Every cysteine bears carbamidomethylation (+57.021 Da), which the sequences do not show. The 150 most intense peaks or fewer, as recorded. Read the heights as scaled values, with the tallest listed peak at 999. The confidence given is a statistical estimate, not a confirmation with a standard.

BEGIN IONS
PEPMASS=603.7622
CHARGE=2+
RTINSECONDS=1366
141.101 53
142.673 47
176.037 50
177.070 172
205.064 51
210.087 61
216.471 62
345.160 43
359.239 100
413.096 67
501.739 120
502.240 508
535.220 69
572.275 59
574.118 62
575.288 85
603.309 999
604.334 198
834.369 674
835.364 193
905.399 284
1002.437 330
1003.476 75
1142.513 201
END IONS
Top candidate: M[Oxidation]GPAGSDQNTGR
ID confidence: 90%
Other candidates: nothing close
PTMs: oxidation on M1
Formula: C45H75N17O20S
Calculated monoisotopic mass: 1205.5095 Da
Matched intensity: 28%
Neutral mass: 1205.510 Da
Matched peaks: a2 177.070; b2 205.064; y5 575.288; y8 834.369; y9 905.399

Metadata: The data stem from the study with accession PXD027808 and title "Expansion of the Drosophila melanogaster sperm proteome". Species: Drosophila melanogaster. Sample conditions: strain: w1118; material: sperm from seminal vesicles; time: 7 days old; medium: cornmeal medium. Protein digestion was performed with trypsin. Spectra from Q Exactive.